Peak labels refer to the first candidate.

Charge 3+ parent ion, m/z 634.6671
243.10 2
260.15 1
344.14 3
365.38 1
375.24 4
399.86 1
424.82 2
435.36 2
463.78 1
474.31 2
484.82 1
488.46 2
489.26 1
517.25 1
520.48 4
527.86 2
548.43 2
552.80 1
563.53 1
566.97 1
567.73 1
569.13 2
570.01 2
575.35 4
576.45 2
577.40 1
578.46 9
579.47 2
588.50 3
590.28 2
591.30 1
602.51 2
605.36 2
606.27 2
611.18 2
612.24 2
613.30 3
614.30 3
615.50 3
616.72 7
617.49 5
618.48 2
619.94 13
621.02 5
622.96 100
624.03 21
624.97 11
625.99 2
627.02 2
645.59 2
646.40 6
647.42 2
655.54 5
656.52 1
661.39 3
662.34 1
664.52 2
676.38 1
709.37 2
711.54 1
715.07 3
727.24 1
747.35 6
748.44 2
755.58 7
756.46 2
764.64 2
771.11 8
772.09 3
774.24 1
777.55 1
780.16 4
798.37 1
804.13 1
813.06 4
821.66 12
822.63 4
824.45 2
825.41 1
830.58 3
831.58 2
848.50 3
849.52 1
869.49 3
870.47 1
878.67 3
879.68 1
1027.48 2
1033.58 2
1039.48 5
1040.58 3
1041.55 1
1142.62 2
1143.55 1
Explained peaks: 243.10 b2, 344.14 b3, 375.24 y3, 435.36 b9++, 474.31 y4, 527.86 b11++, 575.35 y5, 576.45 y5 isotope, 578.46 b12++, 588.50 y12++, 613.30 b6, 619.94 b13-H2O++, 646.40 y6, 647.42 y6 isotope, 747.35 y7, 748.44 y7 isotope, 821.66 y17-H2O++ or b17++, 848.50 y8, 849.52 y8 isotope, 869.49 b9, 870.47 b9 isotope
Leading candidate: IETPATNAAGQTTATVDLK
Certainty: confident
Modified residues: none | Chemical formula: C80H136N22O31 | Mass error: +2.8 ppm | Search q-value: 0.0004 | Precursor neutral mass: 1900.979 Da

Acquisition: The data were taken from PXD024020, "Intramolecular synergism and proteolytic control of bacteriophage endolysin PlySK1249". Organisms in this study: Streptococcus agalactiae FSL S3-026 and Streptococcus dysgalactiae subsp. equisimilis SK1249. Protease for the digest: trypsin. Expect fragment mass errors of up to 0.5 m/z.